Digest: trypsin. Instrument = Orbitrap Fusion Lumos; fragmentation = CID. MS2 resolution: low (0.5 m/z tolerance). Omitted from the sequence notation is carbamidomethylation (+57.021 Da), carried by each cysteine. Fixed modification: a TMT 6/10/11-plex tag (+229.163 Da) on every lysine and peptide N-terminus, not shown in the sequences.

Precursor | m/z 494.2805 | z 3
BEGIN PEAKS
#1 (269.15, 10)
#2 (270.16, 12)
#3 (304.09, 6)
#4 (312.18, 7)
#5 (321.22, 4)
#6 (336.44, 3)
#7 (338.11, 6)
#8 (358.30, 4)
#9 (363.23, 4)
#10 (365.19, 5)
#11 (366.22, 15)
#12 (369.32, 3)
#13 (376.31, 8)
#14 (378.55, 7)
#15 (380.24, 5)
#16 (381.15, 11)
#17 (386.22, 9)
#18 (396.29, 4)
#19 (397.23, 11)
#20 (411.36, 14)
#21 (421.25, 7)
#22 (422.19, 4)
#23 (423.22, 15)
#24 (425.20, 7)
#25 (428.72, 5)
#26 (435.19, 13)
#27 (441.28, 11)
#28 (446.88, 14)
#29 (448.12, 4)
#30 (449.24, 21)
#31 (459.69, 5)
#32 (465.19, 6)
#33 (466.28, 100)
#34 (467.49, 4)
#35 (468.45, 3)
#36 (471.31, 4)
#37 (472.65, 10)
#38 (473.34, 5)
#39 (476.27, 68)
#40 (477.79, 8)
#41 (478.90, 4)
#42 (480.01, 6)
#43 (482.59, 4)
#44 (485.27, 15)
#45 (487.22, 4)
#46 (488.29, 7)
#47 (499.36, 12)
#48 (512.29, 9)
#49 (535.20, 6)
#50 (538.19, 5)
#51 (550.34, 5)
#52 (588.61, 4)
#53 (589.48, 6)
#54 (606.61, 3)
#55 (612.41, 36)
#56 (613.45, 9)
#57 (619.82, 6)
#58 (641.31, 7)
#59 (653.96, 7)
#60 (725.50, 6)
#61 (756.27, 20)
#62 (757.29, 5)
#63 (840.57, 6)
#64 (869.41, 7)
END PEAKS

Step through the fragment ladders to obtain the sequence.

At charge 3+, a precursor m/z of 494.2805 gives a neutral mass of 1479.820 Da.

y series from the C-terminal end, starting value H2O + H+ (19.018):
y2 304.09: +285.07 = a gap, perhaps E + R, or V + W
y3 441.28: +137.19 = H
y4 512.29: +71.01 = A
y5 641.31: +129.02 = E
y6 756.27: +114.96 = D
y7 869.41: +113.14 = L/I
From the last y ion to the intact peptide (MH+): 611.42 = an open gap

b series, reading in from the N-terminus, initial value a proton (1.007):
b ion 386.22: +385.21 = a gap, perhaps R, or G + V, after taking off the terminal +229.16
b ion 499.36: +113.14 = L/I
b ion 612.41: +113.05 = L/I
b ion 725.50: +113.09 = L/I
b ion 840.57: +115.07 = D

These singly charged ions give only part of the sequence: <385.21>LLLDEAH<285.07>. I and L are not distinguished.

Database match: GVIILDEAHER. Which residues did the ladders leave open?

385.21: [+229.1629]-GV, 385.253 by calculation
285.07: ER, 285.144 by calculation
The peptide's calculated mass is 1479.825 Da.

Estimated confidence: near certain
Peak assignments: y2 (304.09), y3 (441.28), y4 (512.29), y5 (641.31), y5²⁺ (321.22), y6 (756.27), y7 (869.41), y7²⁺ (435.19), y9³⁺ (366.22), b2 (386.22), b3 (499.36), b4 (612.41), b5 (725.50), b5²⁺ (363.23), b6 (840.57), b7²⁺ (485.27), b10²⁺ (653.96), y3-H2O (423.22), b7-H2O²⁺ (476.27), a2 (358.30), a3 (471.31), b4+i (613.45), y6+i (757.29)